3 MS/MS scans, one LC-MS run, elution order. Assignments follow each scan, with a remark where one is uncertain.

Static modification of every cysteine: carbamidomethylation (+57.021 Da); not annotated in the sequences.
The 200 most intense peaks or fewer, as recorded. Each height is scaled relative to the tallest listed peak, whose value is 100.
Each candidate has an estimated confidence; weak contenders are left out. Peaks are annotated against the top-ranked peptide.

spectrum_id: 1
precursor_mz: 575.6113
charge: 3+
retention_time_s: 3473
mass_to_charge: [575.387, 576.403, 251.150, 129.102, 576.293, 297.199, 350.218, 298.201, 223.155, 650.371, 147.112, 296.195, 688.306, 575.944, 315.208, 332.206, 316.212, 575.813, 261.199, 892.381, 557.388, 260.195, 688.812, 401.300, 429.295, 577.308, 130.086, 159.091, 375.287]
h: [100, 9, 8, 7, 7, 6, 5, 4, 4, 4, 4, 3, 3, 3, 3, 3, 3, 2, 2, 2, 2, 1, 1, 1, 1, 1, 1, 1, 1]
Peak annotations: y1 +K 147.112, y7 892.381, y11++ 688.306, b2 +HL 251.150, b3 +V 350.218, y1-H2O 129.102, y1-NH3 130.086, b3-H2O 332.206, a2 223.155, W immonium 159.091, y11++ isotope 688.812
ID: HLVPEKESDNENWK
P(correct): 90%
Chemical formula: C75H113N21O26
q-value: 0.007
Species: Pseudomonas putida
Measured neutral mass: 1723.812 Da

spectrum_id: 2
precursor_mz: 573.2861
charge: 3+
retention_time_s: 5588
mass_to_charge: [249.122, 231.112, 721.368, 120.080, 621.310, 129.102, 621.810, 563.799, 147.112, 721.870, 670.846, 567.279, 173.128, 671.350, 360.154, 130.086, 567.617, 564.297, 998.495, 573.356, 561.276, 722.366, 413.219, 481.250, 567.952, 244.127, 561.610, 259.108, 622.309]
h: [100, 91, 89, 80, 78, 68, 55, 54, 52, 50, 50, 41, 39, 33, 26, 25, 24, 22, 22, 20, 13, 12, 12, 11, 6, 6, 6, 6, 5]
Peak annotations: y1 +K 147.112, y8 998.495, y9++ +K 563.799, y10++ +D 621.310, y11++ +V 670.846, y12++ +T 721.368, y12+++ 481.250, y1-H2O 129.102, y1-NH3 130.086, b2-H2O 259.108, b3-H2O 360.154, a2 249.122, precursor-H2O+++ 567.279, internal DK 244.127, F immonium 120.080, y9++ isotope 564.297, precursor-H2O+++ isotope 567.617, precursor-H2O+++ 2nd isotope 567.952, y10++ isotope 621.810, y10++ 2nd isotope 622.309, y11++ isotope 671.350, y12++ isotope 721.870, y12++ 2nd isotope 722.366
ID: EFTVDKSCKEFTVK
P(correct): 90%
Chemical formula: C76H120N18O25S
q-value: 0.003
Species: Pseudomonas putida
Measured neutral mass: 1716.836 Da

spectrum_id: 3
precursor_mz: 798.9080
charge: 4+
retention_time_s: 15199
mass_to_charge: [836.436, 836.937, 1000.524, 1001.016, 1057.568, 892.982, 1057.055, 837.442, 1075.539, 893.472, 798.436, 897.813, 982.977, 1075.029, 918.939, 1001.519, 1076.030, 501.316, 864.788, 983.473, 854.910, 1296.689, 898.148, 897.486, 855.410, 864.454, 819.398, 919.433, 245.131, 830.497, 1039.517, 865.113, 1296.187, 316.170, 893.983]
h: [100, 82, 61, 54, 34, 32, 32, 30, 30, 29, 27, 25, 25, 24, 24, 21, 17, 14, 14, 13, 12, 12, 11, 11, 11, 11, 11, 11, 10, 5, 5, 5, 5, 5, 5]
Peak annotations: none
ID: not identified
Measured neutral mass: 3191.603 Da

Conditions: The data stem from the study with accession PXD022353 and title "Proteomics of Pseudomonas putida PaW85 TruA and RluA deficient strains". This one is from Pseudomonas putida KT2440. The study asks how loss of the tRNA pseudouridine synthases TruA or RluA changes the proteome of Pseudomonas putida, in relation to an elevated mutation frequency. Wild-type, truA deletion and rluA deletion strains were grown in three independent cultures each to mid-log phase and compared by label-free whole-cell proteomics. Sample conditions: strain: PaW85 (KT2440 isogenic); material: whole cells; genotype: rluA deletion; medium: M9 glucose + casamino acids; time: mid-log phase. Proteolysis was carried out with trypsin. Spectra were acquired on LTQ Orbitrap XL.